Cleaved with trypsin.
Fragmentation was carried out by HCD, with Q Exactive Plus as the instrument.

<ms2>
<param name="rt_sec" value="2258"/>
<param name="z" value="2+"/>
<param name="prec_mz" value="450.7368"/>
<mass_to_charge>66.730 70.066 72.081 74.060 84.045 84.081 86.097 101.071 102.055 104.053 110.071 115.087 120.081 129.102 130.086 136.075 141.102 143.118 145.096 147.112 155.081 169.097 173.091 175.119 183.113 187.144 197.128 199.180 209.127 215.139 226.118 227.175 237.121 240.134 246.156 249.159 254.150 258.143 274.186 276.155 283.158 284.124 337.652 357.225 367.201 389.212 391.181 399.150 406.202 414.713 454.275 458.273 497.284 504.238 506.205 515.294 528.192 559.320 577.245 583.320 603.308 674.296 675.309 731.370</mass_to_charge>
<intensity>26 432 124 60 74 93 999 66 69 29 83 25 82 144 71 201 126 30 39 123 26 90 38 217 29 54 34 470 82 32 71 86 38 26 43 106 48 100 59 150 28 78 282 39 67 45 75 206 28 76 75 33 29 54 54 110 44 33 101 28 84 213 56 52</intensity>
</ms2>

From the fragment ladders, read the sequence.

Precursor at m/z 450.7368 and 2+, hence neutral mass 899.459 Da.

y series, read from the C-terminus, beginning at water plus a proton (19.018):
y1 147.112: +128.094 = K
y2 276.155: +129.043 = E
y3 391.181: +115.026 = perhaps D
y4 506.205: +115.024 = D
y5 577.245: +71.040 = A
y6 674.296: +97.051 = P
Gap between the last y ion and the whole peptide (MH+): 226.17 = perhaps L/I + L/I

So far the sequence reads [226.17 Da]PAD[115.026 Da]EK, with masses in place of the unread parts.

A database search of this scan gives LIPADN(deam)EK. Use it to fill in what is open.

Gap 226.17 -> LI (226.168)
Gap 115.026 -> N(deam) (115.027)
Total: 899.460 Da calculated, 899.459 Da from the precursor.

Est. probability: 0.99
Ion assignments: immonium P (70.066), immonium E-H2O (84.045), immonium K-NH3 (84.081), immonium L/I (86.097), immonium E (102.055), y1-H2O+ (129.102), y1-NH3+ (130.086), internal PA-CO (141.102), y1+ (147.112), internal PA (169.097), a2+ (199.180), b2+ (227.175), y2-H2O+ (258.143), y2+ (276.155), internal PAD (284.124), y6++ (337.652), y3+ (391.181), internal PADN(deam) (399.150), y4+ (506.205), internal PADN(deam)E (528.192), y5+ (577.245), y6+ (674.296)